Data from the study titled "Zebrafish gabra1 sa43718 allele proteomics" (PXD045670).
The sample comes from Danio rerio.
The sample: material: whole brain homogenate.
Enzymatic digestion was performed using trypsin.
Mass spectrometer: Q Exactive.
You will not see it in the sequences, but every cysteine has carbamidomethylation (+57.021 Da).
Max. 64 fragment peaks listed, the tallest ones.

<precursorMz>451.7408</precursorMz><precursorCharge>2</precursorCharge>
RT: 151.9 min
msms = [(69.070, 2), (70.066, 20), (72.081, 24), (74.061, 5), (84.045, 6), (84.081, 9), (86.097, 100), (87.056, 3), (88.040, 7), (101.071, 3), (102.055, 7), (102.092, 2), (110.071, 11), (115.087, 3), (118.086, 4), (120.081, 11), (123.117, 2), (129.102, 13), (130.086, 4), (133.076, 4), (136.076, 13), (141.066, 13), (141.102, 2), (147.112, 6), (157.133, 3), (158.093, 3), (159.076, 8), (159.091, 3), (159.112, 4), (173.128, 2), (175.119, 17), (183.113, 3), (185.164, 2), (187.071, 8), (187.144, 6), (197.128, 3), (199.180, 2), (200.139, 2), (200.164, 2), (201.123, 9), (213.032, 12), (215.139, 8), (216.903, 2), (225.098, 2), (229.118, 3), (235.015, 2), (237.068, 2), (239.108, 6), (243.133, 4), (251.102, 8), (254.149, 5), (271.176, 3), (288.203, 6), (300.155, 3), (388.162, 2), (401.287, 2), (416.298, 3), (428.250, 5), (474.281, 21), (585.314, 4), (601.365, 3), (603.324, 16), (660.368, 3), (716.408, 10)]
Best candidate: ADLEWIR, low, 50%; ADLEWLR, low, 50%
Leucine and isoleucine cannot be told apart here.
Peak identities, taking the likeliest candidate: immonium L/I (86.097), y3 (474.281), y1 (175.119), y4 (603.324), y5 (716.408), internal-DL-CO (201.123), b2 (187.071), a2 (159.076), internal-LE-CO (215.139), immonium E (102.055), immonium D (88.040), y2 (288.203), immonium E-H2O (84.045), y4-H2O (585.314), internal-LE (243.133), immonium W (159.091), y2-NH3 (271.176), b3 (300.155), y1-NH3 (158.093), internal-DL (229.118)